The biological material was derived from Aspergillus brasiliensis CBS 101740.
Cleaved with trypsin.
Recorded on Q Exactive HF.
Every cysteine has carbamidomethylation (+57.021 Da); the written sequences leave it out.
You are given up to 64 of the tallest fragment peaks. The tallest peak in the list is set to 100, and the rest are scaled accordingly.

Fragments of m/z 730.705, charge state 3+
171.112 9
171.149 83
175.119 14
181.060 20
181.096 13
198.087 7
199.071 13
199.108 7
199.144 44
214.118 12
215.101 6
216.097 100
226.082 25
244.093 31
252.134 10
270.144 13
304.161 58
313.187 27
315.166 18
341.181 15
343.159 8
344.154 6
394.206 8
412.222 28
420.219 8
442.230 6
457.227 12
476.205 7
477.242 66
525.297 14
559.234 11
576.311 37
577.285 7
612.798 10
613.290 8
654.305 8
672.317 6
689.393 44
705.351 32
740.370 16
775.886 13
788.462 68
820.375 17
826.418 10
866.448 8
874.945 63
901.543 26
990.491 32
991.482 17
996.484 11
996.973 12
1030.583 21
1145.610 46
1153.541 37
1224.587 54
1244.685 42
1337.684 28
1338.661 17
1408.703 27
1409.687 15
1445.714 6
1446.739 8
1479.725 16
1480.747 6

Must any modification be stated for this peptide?
Negative.

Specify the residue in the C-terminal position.
Arginine, symbol R.

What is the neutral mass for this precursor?
Applying (m/z − 1.00728) × 3 yields 2189.093 Da.

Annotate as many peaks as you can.
175.12 = y1 | 304.16 = y2 | 476.21 = y4 | 705.35 = y6 | 820.38 = y7 | 990.49 = y9 | 1153.54 = y10 | 577.29 = y10^2 | 1224.59 = y11 | 612.80 = y11^2 | 1337.68 = y12 | 1408.70 = y13 | 1479.73 = y14 | 740.37 = y14^2 | 775.89 = y15^2 | 826.42 = y16^2 | 874.95 = y17^2 | 996.48 = y19^2 | 199.14 = b2 | 313.19 = b3 | 442.23 = b4 | 171.15 = a2 | 171.11 = GL internal | 181.10 = PT-18 internal | 199.11 = PT internal | 214.12 = VN internal | 216.10 = NE-28 internal | 226.08 = NE-18 internal | 244.09 = NE internal | 252.13 = PTA-18 internal | 270.14 = PTA internal | 315.17 = TAAA internal | 341.18 = PTAA internal | 343.16 = VNE internal | 412.22 = PTAAA internal

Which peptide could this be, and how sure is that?
VVNEPTAAAIAYGLDKTGDER
Confidence: confident
Next best: none

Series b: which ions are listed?
b2, b3 and b4.

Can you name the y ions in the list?
y1, y2, y4, y6, y7, y9, y10, y11, y12, y13, y14, y15, y16, y17 and y19.